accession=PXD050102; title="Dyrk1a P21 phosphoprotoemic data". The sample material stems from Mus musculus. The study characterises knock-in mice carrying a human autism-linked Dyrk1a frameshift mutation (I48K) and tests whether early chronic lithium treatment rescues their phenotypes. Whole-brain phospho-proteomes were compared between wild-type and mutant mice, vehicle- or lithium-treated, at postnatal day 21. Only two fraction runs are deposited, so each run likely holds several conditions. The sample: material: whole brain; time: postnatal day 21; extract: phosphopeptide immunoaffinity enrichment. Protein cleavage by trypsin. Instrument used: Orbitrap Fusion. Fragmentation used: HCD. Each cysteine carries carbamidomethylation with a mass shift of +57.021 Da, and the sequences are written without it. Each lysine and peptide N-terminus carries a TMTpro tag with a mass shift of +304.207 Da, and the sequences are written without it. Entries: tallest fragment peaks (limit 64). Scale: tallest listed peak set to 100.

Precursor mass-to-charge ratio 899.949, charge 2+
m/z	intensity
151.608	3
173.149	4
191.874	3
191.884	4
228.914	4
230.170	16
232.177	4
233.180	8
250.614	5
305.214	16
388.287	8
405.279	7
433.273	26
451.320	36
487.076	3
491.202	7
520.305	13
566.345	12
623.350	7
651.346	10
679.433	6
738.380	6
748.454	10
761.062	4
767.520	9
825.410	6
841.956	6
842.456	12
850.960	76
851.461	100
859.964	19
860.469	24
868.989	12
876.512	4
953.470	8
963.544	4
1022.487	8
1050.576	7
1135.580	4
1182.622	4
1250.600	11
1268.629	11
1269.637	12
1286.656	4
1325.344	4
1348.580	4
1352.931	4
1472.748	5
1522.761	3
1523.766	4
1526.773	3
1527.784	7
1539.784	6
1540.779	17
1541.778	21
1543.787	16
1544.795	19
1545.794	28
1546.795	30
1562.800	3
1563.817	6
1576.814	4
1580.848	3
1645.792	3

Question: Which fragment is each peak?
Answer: {"305.21": "tag ion", "405.28": "a1+", "433.27": "b1+", "451.32": "y1+", "520.31": "b2+", "566.35": "y2+", "623.35": "a3+", "651.35": "b3+", "679.43": "y3+", "738.38": "b4+", "748.45": "y4-H3PO4+", "825.41": "b5+", "850.96": "prec-H3PO4++", "851.46": "prec-H3PO4++ isotope", "876.51": "y5-H3PO4+", "953.47": "b6+", "963.54": "y6-H3PO4+", "1022.49": "b7-H3PO4+", "1050.58": "y7-H3PO4+", "1135.58": "b8-H3PO4+", "1250.60": "b9-H3PO4+", "1348.58": "b9+"}

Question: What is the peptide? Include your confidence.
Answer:
- QSMSSQS(+79.97)LDK, 99%

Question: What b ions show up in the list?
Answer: b1, b2, b3, b4, b5, b6 and b9.

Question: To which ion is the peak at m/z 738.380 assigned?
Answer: The ion at m/z 738.380 is b4+, corresponding to the first 4 residues (QSMS), charge 1+.

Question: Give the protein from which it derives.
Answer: Amyloid-beta A4 precursor protein-binding family A member 1 (Apba1, B2RUJ5), residues 283 to 292.

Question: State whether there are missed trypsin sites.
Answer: No, none.